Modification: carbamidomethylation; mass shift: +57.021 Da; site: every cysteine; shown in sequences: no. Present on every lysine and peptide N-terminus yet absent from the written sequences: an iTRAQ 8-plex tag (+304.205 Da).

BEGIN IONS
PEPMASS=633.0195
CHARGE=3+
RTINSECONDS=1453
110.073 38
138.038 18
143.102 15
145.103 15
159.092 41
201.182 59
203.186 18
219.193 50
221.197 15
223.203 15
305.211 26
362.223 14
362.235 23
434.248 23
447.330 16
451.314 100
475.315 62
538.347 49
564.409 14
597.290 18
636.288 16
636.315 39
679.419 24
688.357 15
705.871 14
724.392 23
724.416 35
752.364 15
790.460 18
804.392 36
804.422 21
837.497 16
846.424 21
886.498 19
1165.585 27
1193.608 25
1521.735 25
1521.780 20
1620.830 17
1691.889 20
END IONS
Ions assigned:
451.314  y1 +K
564.409  y2 +L
679.419  y3 +D
362.235  b1 +G
475.315  b2 +L
790.460  y4-NH3
886.498  b7-H2O
447.330  a2
159.092  W immonium
305.211  whole tag
Likeliest peptide: GLPSSASWQDLK (probable)
Mods: only the fixed ones
Precursor error: -10.5 ppm
Intensity explained: 32%
Measured neutral mass: 1896.037 Da
Order not fixed by the main ion series: P3-Q9

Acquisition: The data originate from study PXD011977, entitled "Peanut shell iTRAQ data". The sample was prepared from Arachis hypogaea. Sample details: run type: fraction series; material: shell; extract: high-pH reversed-phase peptide fraction; itraq channels: mixed treatment conditions. Peptides were generated by digestion with trypsin. Instrument = TripleTOF 5600.